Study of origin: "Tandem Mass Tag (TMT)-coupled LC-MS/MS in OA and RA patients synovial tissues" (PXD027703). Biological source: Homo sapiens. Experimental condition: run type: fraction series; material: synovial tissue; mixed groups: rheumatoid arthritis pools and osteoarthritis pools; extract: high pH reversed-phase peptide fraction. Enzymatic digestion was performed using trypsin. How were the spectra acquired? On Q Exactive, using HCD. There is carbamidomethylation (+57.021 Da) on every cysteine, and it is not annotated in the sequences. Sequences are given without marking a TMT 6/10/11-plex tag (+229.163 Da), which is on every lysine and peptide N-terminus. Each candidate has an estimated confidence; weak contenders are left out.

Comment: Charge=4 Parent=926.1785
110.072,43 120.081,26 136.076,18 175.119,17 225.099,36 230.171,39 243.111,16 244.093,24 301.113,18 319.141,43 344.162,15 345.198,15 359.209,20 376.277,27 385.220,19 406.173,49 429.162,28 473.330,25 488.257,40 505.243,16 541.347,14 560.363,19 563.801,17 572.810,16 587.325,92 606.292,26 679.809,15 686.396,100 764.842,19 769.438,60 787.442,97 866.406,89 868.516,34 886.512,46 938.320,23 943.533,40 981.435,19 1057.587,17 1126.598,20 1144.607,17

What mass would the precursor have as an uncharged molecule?
Result 3700.685 Da; calc: (m/z − 1.00728) × 4.

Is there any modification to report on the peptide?
No modifications to list.

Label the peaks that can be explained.
H immonium at 110.072 | F immonium at 120.081 | Y immonium at 136.076 | internal SH at 225.099 | tag ion at 230.171 | internal NQ at 243.111 | internal NE at 244.093 | internal NEG at 301.113 | y2+ at 319.141 | y3+ at 406.173 | internal PTDD at 429.162 | b2+ at 488.257 | y4+ at 505.243 | b3+ at 587.325 | y5+ at 606.292 | b4+ at 686.396 | b5-H2O+ at 769.438 | b5+ at 787.442 | y7+ at 866.406 | b6+ at 886.512 | b7+ at 943.533 | y8+ at 981.435 | b9-H2O+ at 1126.598 | b9+ at 1144.607

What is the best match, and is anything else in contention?
EEVVTVGNSVNEGLNQPTDDSCFDPYTVSHY
Estimated confidence: 99%
Alternative assignments: none in contention

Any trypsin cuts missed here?
No.

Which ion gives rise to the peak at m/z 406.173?
Ion y3+ is the peak at m/z 406.173: the last 3 residues (SHY), charge 1+.